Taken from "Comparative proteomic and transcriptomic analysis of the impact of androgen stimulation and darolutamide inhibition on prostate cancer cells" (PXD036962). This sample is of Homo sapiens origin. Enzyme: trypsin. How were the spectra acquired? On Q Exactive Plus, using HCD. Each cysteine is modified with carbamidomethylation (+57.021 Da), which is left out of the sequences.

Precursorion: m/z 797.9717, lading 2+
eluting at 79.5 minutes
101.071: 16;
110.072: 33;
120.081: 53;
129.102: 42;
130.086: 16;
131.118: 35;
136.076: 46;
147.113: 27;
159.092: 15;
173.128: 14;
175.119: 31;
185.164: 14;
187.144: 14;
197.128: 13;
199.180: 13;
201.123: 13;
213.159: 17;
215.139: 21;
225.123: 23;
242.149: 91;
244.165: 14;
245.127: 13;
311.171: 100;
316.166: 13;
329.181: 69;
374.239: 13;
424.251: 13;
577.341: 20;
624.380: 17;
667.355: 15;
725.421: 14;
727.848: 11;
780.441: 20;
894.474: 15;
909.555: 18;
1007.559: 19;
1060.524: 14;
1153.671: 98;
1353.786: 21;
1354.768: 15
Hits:
1. LQSLPFALTHLNLK [near certain]
Elemental formula: C75H123N19O19; Theoretical neutral mass: 1593.9243 Da; Precursor error: +2.9 ppm; Share of listed intensity explained: 73%; Bonds covered: 7 of 13; Protein: Protein scribble homolog (SCRIB, Q14160); Species: Homo sapiens; Neutral mass: 1593.929 Da
Annotation:
311.171: b3-H2O
1153.671: y10
242.149: b2
329.181: b3
120.081: immonium F
129.102: y1-H2O
110.072: immonium H
147.113: y1
225.123: b2-NH3
215.139: internal LT
1353.786: y12
577.341: y10++
909.555: y8
624.380: y5
130.086: y1-NH3
101.071: immonium Q
667.355: internal PFALTH
187.144: internal LT-CO
173.128: internal SL-CO
197.128: internal LT-H2O
245.127: internal PF
316.166: internal PFA
424.251: b4-H2O
201.123: internal SL
374.239: y3